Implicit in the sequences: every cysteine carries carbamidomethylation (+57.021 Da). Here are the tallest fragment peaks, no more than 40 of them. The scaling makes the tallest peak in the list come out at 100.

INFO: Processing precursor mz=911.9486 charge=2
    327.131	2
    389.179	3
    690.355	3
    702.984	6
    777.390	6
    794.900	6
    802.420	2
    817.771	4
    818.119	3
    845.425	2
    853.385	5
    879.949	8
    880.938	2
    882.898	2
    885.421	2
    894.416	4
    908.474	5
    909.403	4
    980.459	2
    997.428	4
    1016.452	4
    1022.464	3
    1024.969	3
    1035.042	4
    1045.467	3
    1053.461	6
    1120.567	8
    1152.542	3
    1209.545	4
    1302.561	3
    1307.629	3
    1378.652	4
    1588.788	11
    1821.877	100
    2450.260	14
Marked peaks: 909.403 y(8)+, 1022.464 y(9)+, 1307.629 y(12)+, 1378.652 y(13)+, 879.949 parent-CH4SO++
Top candidate: FPSIAVDAISEM(ox)GDNLK
Estimated confidence: favoured, 75%
Also possible: FSPIAVDAISEM(ox)GDNLK (outside chance, 15%)

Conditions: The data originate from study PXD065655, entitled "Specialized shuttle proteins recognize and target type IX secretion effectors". Taxon: Flavobacterium johnsoniae. Conditions of this sample: strain: CJ1827 (streptomycin-resistant derivative of ATCC 17061); material: cell lysate; medium: Casitone Yeast Extract (CYE); extract: anti-GFP co-immunoprecipitation after DSSO cross-linking. Enzyme used for proteolysis: trypsin. The data come from Q Exactive Plus. The peak lists were processed by MaxQuant, which moves fragments of known charge to their 1+ m/z.